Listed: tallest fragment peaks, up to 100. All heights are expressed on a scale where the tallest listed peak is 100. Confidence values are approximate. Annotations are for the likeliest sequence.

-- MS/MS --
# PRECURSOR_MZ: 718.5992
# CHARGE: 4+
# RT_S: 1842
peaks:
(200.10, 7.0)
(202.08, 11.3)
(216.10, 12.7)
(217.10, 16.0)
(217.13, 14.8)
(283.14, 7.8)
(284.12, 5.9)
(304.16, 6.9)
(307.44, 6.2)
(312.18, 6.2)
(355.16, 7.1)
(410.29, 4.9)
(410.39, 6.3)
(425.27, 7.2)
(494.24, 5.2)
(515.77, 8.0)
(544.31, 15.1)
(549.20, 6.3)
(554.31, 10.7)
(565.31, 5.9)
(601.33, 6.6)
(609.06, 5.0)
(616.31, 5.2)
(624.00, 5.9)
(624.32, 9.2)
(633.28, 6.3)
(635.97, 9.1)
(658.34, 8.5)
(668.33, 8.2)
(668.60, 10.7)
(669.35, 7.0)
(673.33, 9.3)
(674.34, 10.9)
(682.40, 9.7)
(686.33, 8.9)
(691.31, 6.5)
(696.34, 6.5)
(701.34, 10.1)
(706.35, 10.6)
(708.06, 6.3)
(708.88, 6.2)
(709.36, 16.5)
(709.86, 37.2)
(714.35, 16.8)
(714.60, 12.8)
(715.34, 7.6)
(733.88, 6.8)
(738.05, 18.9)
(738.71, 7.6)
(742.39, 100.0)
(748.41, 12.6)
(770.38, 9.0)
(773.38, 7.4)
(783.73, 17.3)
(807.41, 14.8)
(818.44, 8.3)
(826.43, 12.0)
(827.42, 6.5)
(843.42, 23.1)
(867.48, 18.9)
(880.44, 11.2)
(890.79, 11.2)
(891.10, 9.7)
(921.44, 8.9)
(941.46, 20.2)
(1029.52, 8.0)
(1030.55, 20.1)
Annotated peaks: 312.18 y2 +HR, 425.27 y3 +I, 554.31 y4 +E, 682.40 y5 +K, 867.48 y7 +GQ, 1030.55 y8 +Y, 515.77 y8(2+), 565.31 y9(2+) +V, 658.34 y11(2+) +DA, 742.39 y13(2+) +PA, 624.00 y17(3+), 738.05 y21(3+), 783.73 y22(3+) +H, 807.41 y23(3+) +A, 890.79 y25(3+) +SY, 202.08 b2 +NS, 921.44 b19(2+), 733.88 y13-NH3(2+), 826.43 y15-NH3(2+), 714.35 precursor-NH3(4+), 355.16 int. PADA, 714.60 precursor-NH3(4+) M+1
Hits:
#1 NSSYAHGGLDSNGKPADAVYGQKEIHR (0.99)
Precursor error: -0.7 ppm; Bond coverage: 14 of 26; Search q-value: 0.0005; Protein's organism: Mus musculus

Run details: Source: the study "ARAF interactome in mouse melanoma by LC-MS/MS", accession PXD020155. Sampled organism(s): Mus musculus. The proteins had been digested by trypsin. Note that the data were acquired on Q Exactive HF-X with HCD fragmentation.